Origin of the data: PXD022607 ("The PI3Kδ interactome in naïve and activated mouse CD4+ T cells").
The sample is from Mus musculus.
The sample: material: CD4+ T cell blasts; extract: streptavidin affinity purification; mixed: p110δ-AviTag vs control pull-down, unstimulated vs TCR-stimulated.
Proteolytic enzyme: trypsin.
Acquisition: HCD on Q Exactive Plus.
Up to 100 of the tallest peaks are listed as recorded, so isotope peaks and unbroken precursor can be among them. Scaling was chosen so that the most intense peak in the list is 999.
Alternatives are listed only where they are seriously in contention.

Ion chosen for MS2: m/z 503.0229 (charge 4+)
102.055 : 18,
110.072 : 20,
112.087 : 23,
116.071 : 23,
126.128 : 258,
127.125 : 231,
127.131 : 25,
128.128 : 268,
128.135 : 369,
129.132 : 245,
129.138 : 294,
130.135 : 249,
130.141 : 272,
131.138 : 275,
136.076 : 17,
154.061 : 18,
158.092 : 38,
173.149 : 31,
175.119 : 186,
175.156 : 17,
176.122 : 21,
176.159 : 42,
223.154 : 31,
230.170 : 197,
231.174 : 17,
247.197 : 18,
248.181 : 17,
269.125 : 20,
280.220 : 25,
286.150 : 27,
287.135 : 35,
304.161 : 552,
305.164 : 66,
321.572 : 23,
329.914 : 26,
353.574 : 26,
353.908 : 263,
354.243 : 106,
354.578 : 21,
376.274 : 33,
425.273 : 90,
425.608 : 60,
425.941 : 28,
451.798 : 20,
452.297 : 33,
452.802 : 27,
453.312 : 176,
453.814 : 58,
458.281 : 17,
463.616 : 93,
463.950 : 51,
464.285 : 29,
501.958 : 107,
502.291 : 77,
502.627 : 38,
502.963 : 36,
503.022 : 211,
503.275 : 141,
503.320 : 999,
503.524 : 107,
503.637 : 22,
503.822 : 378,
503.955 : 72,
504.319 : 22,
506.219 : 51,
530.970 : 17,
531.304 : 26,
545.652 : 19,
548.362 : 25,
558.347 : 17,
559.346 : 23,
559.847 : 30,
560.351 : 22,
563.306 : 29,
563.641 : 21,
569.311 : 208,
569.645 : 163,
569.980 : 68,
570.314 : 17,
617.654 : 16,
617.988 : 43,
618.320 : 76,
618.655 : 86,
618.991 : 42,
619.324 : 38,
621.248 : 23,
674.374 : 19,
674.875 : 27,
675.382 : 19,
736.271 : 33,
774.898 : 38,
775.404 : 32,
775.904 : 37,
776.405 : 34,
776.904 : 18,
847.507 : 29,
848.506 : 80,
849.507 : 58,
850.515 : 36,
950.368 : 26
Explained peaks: Imm-E at 102.055 | Imm-R-NH3 at 112.087 | tag reporter at 126.128 | tag reporter at 127.125 | tag reporter at 127.131 | tag reporter at 128.128 | tag reporter at 128.135 | tag reporter at 129.132 | tag reporter at 129.138 | tag reporter at 130.135 | tag reporter at 130.141 | tag reporter at 131.138 | y1-NH3 at 158.092 | y1 at 175.119 | y1+i at 176.122 | intact tag at 230.170 | intact tag+i at 231.174 | y2-H2O at 286.150 | y2-NH3 at 287.135 | y2 at 304.161 | y2+i at 305.164 | b3^3 at 353.908 | b3^3+i at 354.243 | b3^3+2i at 354.578 | b5^3 at 425.273 | b5^3+i at 425.608 | b5^3+2i at 425.941 | b6^3 at 463.616 | b6^3+i at 463.950 | b6^3+2i at 464.285 | precursor^4 at 503.022 | precursor^4+i at 503.275 | precursor^4+2i at 503.524 | y4 at 506.219 | b8^3 at 530.970 | b8^3+i at 531.304 | b9^3 at 569.311 | b9^3+i at 569.645 | b9^3+2i at 569.980 | b9^3+3i at 570.314 | y5 at 621.248 | y6 at 736.271 | y8 at 950.368
Putative peptide: [TMT6plex]-K[TMT6plex]K[TMT6plex]DVDDDSDER (very strong, 99%)
Calculated mass: 2008.0681 Da; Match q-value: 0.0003; From protein: ATP-binding cassette sub-family F member 1 (Abcf1, Q6P542); Location: 83-93; Species: Mus musculus